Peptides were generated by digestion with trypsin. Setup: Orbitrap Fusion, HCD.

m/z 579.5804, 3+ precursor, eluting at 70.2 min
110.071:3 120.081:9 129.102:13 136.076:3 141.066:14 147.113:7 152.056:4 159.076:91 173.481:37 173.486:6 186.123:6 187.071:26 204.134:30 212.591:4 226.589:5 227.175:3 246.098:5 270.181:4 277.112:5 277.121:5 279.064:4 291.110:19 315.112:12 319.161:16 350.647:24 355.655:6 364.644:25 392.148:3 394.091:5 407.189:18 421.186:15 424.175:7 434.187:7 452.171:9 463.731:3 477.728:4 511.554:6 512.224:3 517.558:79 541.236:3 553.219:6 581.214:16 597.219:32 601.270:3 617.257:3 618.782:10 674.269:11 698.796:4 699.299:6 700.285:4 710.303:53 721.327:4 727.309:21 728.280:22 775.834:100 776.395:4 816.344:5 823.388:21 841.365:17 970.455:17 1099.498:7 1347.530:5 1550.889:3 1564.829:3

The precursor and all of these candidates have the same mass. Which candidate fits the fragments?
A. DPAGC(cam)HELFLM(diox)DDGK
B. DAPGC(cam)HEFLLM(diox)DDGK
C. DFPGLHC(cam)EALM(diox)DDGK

B, that is, DAPGC(cam)HEFLLM(diox)DDGK. Match counts for b and y ions: 12 for A, 15 for B and 7 for C.

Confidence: 90%
Fragment ions:
H immonium	110.071
F immonium	120.081
y1-H2O	129.102
y1	147.113
a2	159.076
y2-H2O	186.123
b2	187.071
y2	204.134
LL internal	227.175
EF internal	277.121
M(diox)D internal	279.064
PGC(cam) internal	315.112
y3	319.161
y6++	355.655
LM(diox)D internal	392.148
M(diox)DD internal	394.091
y4	434.187
PGC(cam)H internal	452.171
y13+++	517.558
y14+++	541.236
PGC(cam)HE internal	581.214
y5	597.219
y10++	618.782
y11++	698.796
y11++ M+1	699.299
y6	710.303
y12++	727.309
PGC(cam)HEF internal	728.280
y13++	775.834
y7	823.388
y8	970.455
y9	1099.498